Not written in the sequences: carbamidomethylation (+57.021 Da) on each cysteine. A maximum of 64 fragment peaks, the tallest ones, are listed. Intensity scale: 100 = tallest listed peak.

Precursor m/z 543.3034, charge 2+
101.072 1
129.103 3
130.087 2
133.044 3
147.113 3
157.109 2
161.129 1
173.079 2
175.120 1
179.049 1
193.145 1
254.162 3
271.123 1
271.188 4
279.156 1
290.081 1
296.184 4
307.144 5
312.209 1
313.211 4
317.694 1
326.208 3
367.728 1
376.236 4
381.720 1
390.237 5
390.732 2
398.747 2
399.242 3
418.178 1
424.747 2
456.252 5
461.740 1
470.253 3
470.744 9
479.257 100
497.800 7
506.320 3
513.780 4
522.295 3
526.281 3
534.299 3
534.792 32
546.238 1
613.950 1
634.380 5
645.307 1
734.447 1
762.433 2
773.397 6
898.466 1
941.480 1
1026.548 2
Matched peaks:
| m/z | ion |
|---|---|
| 147.113 | y1 +K |
| 307.144 | y2 +C |
| 773.397 | y6 |
| 313.211 | b2 +RR |
| 326.208 | b5 2+ +PLQ |
| 390.237 | b6 2+ +Q |
| 470.253 | b7 2+ +C |
| 129.103 | y1-H2O |
| 130.087 | y1-NH3 |
| 418.178 | y3-NH3 |
| 546.238 | y4-NH3 |
| 296.184 | b2-NH3 |
| 506.320 | b4-NH3 |
| 634.380 | b5-NH3 |
| 317.694 | b5-NH3 2+ |
| 762.433 | b6-NH3 |
| 381.720 | b6-NH3 2+ |
| 461.740 | b7-NH3 2+ |
| 534.299 | precursor-H2O 2+ |
| 534.792 | precursor-NH3 2+ |
| 101.072 | imm(Q) |
| 133.044 | imm(C(cam)) |
Best match: RRPLQQCK, 0.90
Theoretical neutral mass: 1084.5924 Da | From protein: C3/C5 convertase (LOC106563698, A0A1S3L2E5) | Taxon: Salmo salar | Observed mass: 1084.592 Da

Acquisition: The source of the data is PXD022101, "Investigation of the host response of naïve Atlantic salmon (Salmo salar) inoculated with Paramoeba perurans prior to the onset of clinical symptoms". Biological source: Salmo salar. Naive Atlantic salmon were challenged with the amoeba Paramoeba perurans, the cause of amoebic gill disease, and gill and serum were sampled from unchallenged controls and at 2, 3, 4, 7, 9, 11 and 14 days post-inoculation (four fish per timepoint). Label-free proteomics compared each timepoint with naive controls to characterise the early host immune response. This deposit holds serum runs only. Experimental condition: material: blood serum. For digestion, trypsin was used. Note that the data were acquired on Q Exactive with HCD fragmentation.